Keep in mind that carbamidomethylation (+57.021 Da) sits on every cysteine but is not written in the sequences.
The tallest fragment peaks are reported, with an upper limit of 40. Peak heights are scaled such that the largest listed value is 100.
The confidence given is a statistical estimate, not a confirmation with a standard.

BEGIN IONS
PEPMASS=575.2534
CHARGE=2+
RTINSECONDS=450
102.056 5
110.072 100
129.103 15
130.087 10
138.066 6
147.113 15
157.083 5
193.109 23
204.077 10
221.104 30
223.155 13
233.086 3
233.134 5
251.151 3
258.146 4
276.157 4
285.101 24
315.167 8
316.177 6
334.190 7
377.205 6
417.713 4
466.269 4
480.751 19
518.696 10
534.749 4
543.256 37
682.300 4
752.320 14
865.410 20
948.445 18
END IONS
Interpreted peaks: y1 +K 147.113, y2 +E 276.157, y3 +T 377.205, y7 752.320, y8 +I 865.410, b2 +HM(ox) 285.101, y1-H2O 129.103, y1-NH3 130.087, y2-H2O 258.146, y9-CH4SO 948.445, b2-CH4SO 221.104, b3-CH4SO 334.190, p-CH4SO(2+) 543.256, imm. E 102.056, imm. H 110.072
Peptide call: HM(ox)ISGACTEK
Est. probability: 99%
Formula: C45H76N14O17S2; Calculated monoisotopic mass: 1148.4954 Da; Precursor error: -2.8 ppm; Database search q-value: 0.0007; Precursor neutral mass: 1148.492 Da; Residues the ladder does not order: H1-M2, S4-C7

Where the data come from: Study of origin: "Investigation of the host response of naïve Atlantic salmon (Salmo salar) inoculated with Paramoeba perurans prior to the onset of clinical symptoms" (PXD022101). Material from Salmo salar was analysed. Proteolytic enzyme: trypsin. Mass spectrometer Q Exactive, fragmentation HCD.